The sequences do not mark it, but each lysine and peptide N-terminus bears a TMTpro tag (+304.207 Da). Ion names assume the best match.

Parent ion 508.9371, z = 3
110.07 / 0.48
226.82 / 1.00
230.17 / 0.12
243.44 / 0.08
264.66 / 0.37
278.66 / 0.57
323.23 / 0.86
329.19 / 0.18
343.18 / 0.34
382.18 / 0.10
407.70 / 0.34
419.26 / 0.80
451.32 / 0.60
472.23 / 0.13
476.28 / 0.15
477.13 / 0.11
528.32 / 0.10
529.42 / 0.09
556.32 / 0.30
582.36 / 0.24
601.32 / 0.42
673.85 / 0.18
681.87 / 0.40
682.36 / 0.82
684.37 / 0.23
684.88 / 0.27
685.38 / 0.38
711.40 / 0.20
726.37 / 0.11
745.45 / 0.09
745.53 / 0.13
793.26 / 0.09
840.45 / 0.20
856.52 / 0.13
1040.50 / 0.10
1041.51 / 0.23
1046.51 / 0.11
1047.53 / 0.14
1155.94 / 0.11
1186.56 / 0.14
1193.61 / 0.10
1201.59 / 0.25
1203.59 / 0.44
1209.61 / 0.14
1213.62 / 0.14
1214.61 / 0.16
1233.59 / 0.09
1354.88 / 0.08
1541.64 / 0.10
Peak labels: 451.32 [y1]; 582.36 [y2]; 711.40 [y3]; 840.45 [y4]; 419.26 [b1]; 556.32 [b2]; 278.66 [b2++]; 343.18 [b3++]; 407.70 [b4++]; 472.23 [b5++]; 528.32 [a2]; 110.07 [immonium H]
Leading candidate: NHEEEMK
Match probability: 99%
Next best: none
Chemical formula: C52[13C]14H107N13[15N]4O21S
Cleavages seen: 6 of 6
Neutral mass: 1523.789 Da
Order not shown by the fragments: none

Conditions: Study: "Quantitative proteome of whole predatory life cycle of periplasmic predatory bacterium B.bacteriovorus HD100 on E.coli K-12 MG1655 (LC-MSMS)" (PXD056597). Material from Bdellovibrio bacteriovorus HD100 was analysed. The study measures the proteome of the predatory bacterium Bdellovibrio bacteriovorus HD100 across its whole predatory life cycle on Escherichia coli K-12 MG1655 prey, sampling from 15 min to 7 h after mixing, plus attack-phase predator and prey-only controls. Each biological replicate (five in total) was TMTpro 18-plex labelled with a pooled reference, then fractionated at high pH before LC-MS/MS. Recorded for this sample: strain: HD100 and K-12 MG1655; material: cell pellet; genotype: wild type; medium: Ca/HEPES buffer. Enzyme: trypsin. Source instrument: Orbitrap Fusion Lumos.